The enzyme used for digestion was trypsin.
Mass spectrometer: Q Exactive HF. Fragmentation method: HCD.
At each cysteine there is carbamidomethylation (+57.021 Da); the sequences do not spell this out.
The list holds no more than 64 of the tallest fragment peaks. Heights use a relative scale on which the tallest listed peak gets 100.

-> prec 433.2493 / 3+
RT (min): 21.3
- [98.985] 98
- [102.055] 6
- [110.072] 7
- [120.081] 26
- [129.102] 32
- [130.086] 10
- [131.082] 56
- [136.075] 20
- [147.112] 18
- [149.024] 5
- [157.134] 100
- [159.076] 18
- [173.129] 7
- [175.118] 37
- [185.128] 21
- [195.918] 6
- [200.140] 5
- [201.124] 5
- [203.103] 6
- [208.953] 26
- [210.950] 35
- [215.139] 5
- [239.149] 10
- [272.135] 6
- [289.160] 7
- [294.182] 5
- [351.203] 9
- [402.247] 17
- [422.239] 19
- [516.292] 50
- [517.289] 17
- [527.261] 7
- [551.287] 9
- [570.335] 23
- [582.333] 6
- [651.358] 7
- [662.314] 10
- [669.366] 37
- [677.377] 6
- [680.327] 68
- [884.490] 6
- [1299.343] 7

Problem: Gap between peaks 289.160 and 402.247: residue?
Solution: Taking the difference yields 113.087, in agreement with leucine or isoleucine (L/I), residue mass 113.084.

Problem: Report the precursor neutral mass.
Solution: First m/z − 1.00728, then × 3: 1296.726 Da.

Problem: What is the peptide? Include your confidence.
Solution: SAVRPASLNLNR - firm

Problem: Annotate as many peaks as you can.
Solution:
| m/z | ion |
|---|---|
| 131.082 | a(2) |
| 159.076 | b(2) |
| 175.118 | y(1) |
| 272.135 | y(2)-NH3 |
| 289.160 | y(2) |
| 402.247 | y(3) |
| 516.292 | y(4) |
| 570.335 | y(10) 2+ |
| 582.333 | b(6) |
| 651.358 | b(7)-H2O |
| 669.366 | b(7) |
| 884.490 | y(8) |

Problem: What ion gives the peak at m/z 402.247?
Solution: At m/z 402.247: y(3), corresponding to the last 3 residues (LNR), charge 1+.